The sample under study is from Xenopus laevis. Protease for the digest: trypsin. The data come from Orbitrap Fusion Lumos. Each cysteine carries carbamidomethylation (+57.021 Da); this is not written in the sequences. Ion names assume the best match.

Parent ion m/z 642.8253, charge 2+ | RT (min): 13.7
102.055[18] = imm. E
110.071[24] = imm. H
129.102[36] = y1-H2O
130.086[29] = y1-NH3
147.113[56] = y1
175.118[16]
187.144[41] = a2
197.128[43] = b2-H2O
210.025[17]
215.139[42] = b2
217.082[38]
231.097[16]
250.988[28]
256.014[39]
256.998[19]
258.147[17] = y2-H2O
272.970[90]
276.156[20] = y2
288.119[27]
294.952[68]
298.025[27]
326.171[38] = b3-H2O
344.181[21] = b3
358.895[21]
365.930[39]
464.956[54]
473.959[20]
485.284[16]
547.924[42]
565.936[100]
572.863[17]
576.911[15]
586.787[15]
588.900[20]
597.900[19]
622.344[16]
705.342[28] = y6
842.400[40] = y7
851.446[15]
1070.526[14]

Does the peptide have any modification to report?
Negative.

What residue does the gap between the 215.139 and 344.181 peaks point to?
It works out to 129.042, which fits glutamate (E) (residue mass 129.043).

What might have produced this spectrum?
ITEVHSDNLEK, confident

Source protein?
Mediator of DNA damage checkpoint protein 1 (mdc1.L, A0A8J0TJ65), residues 722 to 732; number of other genes with the same peptide: 2.

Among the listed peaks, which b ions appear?
b2 and b3.

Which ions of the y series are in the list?
y1, y2, y6 and y7.

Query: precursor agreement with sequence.
The calculated m/z is 642.8251, so the error is +0.2 ppm.